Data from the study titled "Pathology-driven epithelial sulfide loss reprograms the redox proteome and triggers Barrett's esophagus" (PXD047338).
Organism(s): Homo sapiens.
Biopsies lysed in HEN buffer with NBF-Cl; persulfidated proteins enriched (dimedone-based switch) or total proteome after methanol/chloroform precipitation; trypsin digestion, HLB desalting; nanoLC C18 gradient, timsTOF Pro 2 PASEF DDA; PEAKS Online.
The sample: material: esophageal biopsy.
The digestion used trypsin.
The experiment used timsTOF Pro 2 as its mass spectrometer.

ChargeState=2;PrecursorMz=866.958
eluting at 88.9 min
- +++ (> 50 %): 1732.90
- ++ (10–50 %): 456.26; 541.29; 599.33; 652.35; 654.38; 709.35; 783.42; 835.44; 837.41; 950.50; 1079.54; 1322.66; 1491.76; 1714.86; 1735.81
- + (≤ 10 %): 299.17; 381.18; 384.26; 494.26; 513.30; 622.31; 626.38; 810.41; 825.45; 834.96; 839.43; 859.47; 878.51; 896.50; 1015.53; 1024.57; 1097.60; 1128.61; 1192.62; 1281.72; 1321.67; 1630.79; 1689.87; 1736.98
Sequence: LQGLEIELQSQLSM[+15.9949]K
Posterior probability: 50%
Other possibilities: IQGLEIELQSQLSM[+15.9949]K, probability 50%
Peak identities for the first candidate: 299.17 [b3] | 381.18 [y3] | 494.26 [y4] | 513.30 [a5] | 541.29 [b5] | 622.31 [y5] | 626.38 [a6] | 654.38 [b6] | 709.35 [y6] | 783.42 [b7] | 810.41 [y14 2+] | 834.96 [precursor-CH4SO 2+] | 837.41 [y7] | 896.50 [b8] | 950.50 [y8] | 1015.53 [y9-CH4SO] | 1024.57 [b9] | 1079.54 [y9] | 1128.61 [y10-CH4SO] | 1192.62 [y10] | 1321.67 [y11] | 1491.76 [y13] | 1732.90 [precursor]